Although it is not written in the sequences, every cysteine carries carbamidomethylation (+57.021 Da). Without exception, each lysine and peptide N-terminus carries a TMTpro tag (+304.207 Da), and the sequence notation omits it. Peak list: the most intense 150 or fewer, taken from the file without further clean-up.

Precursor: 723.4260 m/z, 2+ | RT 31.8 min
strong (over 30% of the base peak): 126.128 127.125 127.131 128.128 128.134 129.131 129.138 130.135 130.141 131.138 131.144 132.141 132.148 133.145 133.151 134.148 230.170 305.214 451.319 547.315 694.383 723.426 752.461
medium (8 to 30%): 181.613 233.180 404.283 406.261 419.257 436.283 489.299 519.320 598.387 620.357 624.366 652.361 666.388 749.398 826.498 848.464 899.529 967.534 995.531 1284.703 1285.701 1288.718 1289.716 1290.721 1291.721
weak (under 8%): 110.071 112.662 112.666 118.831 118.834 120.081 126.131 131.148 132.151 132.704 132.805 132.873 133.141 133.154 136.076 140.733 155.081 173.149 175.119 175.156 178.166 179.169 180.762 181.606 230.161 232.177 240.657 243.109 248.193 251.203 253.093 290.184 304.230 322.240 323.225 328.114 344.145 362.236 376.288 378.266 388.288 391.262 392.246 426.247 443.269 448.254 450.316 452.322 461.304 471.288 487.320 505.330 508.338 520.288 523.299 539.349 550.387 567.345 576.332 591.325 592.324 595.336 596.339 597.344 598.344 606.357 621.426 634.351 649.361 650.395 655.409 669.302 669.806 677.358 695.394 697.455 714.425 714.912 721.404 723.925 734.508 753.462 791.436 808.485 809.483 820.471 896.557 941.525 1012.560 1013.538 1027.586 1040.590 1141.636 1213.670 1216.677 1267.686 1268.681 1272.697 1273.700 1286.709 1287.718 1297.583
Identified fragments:
- y1+ +K, 451.319
- y2+ +F, 598.387
- y3+ +V, 697.455
- y4+ +E, 826.498
- y5+ +D, 941.525
- y6+ +V, 1040.590
- b1+ +T, 406.261
- b2+ +V, 505.330
- b3+ +D, 620.357
- b4+ +E, 749.398
- b5+ +V, 848.464
- b6+ +F, 995.531
- y4-H2O+, 808.485
- b2-H2O+, 487.320
- a1+, 378.266
- a4+, 721.404
- a5+, 820.471
- a6+, 967.534
- prec-H2O++, 714.425
- prec-NH3++, 714.912
- prec++, 723.426
- internal VDE, 344.145
- imm. F, 120.081
- cleaved tag, 305.214
- reporter, 126.128
- reporter, 126.131
- reporter, 127.125
- reporter, 127.131
- reporter, 128.128
- reporter, 128.134
- reporter, 129.131
- reporter, 129.138
- reporter, 130.135
- reporter, 130.141
- reporter, 131.138
- reporter, 131.144
- reporter, 131.148
- reporter, 132.141
- reporter, 132.148
- reporter, 132.151
- reporter, 133.141
- reporter, 133.145
- reporter, 133.151
- reporter, 133.154
- reporter, 134.148
- y1+ 13C, 452.322
- prec++ 13C, 723.925
First choice: TVDEVFK, 0.99
Formula: C54[13C]14H110N10[15N]4O19 | Calculated monoisotopic mass: 1444.8423 Da | Precursor error: -3.3 ppm | Intensity explained: 70% | Cleavages seen: 6 of 6 | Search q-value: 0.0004 | From protein: Inactive phospholipase C-like protein 2 (PLCL2, Q9UPR0) | Residues: 915-921 | Taxon: Homo sapiens

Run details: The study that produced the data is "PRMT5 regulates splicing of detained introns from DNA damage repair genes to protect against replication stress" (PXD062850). Taxon: Homo sapiens. Recorded for this sample: material: Merkel cell carcinoma cells. The digest was prepared with trypsin. The fragmentation method was HCD, and the measurements were made on Orbitrap Eclipse.